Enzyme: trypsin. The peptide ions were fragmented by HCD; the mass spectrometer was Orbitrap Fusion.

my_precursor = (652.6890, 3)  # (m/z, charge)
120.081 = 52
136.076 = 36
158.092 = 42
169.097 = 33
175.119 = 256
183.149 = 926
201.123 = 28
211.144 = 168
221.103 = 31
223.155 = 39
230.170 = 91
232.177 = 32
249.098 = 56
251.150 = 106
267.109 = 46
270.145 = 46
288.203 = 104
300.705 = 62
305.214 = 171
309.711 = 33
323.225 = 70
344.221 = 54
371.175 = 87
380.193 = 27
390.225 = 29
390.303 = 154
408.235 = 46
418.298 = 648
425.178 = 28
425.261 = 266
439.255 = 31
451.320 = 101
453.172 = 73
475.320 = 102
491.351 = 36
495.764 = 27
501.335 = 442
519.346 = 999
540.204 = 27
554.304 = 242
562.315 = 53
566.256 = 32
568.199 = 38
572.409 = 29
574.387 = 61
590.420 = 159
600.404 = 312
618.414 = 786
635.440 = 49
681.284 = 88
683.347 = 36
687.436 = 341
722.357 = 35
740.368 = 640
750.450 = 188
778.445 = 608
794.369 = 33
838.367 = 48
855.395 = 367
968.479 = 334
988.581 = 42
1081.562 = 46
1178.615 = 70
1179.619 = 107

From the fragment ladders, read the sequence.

Precursor: m/z 652.6890; charge: 3+; neutral mass: 1955.045 Da.

Start at 19.018 (water plus a proton) and follow the y series from the C-terminus:
y1 175.119: +156.101 = R
y2 288.203: +113.084 = L/I
y3 425.261: +137.058 = H
y4 554.304: +129.043 = E
y5 683.347: +129.043 = E
y6 740.368: +57.021 = G
y7 855.395: +115.027 = D
y8 968.479: +113.084 = L/I
y9 1081.562: +113.083 = L/I
y10 1178.615: +97.053 = P
Going from the last y ion to the whole peptide (MH+): 777.44 = a stretch of undetermined residues

Starting from a proton (1.007), the b series reads from the N-terminus:
b1 418.298: +417.291 = L/I with the terminal +304.21
b2 519.346: +101.048 = T
b3 618.414: +99.068 = V
b4 778.445: +160.031 = C(+57.02)
b6 988.581: +210.136 = a mass that would fit L/I + P

The match is [+304.2071]-LTVC[+57.0215]PIIDGEEHLR (calculated mass 1955.047 Da). Telling L from I takes more than these masses.

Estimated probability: 99%
Assignments: 158.092 y(1)-NH3, 175.119 y(1), 183.149 int(PI-CO), 201.123 int(TV), 211.144 int(PI), 223.155 int(HL-CO), 249.098 int(EH-H2O), 251.150 int(HL), 267.109 int(EH), 288.203 y(2), 305.214 intact tag, 371.175 int(C[+57.0215]PI), 380.193 int(EHL), 390.303 a(1), 408.235 y(3)-NH3, 418.298 b(1), 425.261 y(3), 439.255 int(PIID), 453.172 int(GEEH), 491.351 a(2), 501.335 b(2)-H2O, 519.346 b(2), 554.304 y(4), 590.420 a(3), 600.404 b(3)-H2O, 618.414 b(3), 683.347 y(5), 722.357 y(6)-H2O, 740.368 y(6), 750.450 a(4), 778.445 b(4), 838.367 y(7)-NH3, 855.395 y(7), 968.479 y(8), 988.581 b(6), 1081.562 y(9), 1178.615 y(10)